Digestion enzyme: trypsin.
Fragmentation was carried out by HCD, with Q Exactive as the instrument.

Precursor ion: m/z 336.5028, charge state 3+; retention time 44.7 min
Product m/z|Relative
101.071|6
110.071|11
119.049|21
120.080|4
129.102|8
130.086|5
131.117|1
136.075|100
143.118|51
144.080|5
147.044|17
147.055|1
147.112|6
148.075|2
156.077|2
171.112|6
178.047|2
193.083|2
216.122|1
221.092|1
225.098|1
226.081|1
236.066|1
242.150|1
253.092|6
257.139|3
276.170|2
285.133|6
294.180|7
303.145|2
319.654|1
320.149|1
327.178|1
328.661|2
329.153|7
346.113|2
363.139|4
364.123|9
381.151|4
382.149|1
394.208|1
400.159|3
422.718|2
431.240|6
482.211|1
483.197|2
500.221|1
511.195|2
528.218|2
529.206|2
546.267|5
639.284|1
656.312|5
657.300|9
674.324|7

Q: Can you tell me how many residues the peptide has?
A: 8 residues.

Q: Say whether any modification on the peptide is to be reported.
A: None to report.

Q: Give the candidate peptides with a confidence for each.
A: {"YGLQDHFK": "99%"}

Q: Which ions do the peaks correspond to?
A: 101.071 is imm Q, 110.071 is imm H, 120.080 is imm F, 129.102 is y1-H2O, 130.086 is y1-NH3, 136.075 is imm Y, 143.118 is int GL-CO, 147.112 is y1, 171.112 is int GL, 216.122 is y3^2, 221.092 is b2, 225.098 is int DH-CO, 242.150 is int LQ, 253.092 is int DH, 257.139 is int HF-CO, 276.170 is y2-H2O, 285.133 is int HF, 294.180 is y2, 328.661 is y5-H2O^2, 329.153 is y5-NH3^2, 381.151 is int QDH, 394.208 is y6^2, 400.159 is int DHF, 422.718 is y7^2, 431.240 is y3, 528.218 is int QDHF, 546.267 is y4, 656.312 is y5-H2O, 657.300 is y5-NH3, 674.324 is y5

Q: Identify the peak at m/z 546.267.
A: The signal at m/z 546.267 is annotated y4: the last 4 residues (DHFK), charge 1+.